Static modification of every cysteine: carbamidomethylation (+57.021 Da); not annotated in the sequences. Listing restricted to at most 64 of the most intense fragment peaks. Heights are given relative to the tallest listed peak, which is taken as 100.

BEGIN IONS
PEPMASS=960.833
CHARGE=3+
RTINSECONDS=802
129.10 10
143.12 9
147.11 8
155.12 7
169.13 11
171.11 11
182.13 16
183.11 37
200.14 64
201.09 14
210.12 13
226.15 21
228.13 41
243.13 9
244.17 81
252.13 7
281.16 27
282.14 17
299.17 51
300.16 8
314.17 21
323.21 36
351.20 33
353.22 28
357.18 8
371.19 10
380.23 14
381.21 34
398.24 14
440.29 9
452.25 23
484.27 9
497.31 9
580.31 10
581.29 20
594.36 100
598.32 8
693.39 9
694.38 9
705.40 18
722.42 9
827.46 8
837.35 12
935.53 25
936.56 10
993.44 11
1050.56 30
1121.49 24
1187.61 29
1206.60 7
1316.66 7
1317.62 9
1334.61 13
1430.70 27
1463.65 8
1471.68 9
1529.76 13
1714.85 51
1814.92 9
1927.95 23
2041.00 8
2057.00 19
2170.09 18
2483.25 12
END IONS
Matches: {"QVAVAELLENVGQVNEHDGGVQPGPVPK": 0.99}
Calculated monoisotopic mass: 2879.4777 Da | Bond coverage: 20 of 27 | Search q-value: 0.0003 | Precursor neutral mass: 2879.477 Da | Order not fixed by the main ion series: Q1-V2, A5-E6, N10-V11, G12-Q13, G19-V21, P25-V26
Peak annotations: y(6) at 594.36 | y(2) at 244.17 | a(2) at 200.14 | b(3) at 299.17 | y(17) at 1714.85 | b(2) at 228.13 | b(4)-NH3 at 381.21 | PGPV internal at 351.20 | y(11) at 1050.56 | y(12) at 1187.61 | y(14) at 1430.70 | b(3)-H2O at 281.16 | y(10) at 935.53 | y(19) at 1927.95 | b(5)-NH3 at 452.25 | y(2)-H2O at 226.15 | AEL internal at 314.17 | b(6)-NH3 at 581.29 | y(20) at 2057.00 | y(21) at 2170.09 | y(7)-NH3 at 705.40 | b(3)-NH3 at 282.14 | AE internal at 201.09 | b(4) at 398.24 | b(4)-H2O at 380.23 | b(2)-H2O at 210.12 | y(15) at 1529.76 | y(24) at 2483.25 | VA internal at 171.11 | AVAE internal at 371.19 | b(6)-H2O at 580.31 | y(1)-H2O at 129.10 | b(7)-H2O at 693.39 | y(4) at 440.29 | EL internal at 243.13 | y(5) at 497.31 | y(7) at 722.42 | VA-CO internal at 143.12 | b(7)-NH3 at 694.38 | LEN internal at 357.18 | y(1) at 147.11 | b(6) at 598.32 | VAE internal at 300.16 | PGP internal at 252.13 | y(13) at 1316.66

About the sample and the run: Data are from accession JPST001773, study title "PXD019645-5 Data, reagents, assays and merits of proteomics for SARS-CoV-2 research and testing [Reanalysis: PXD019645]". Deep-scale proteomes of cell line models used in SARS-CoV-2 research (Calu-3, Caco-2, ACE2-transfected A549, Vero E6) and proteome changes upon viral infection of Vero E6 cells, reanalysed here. Proteins were proteolysed with trypsin. Recorded on Orbitrap Fusion Lumos.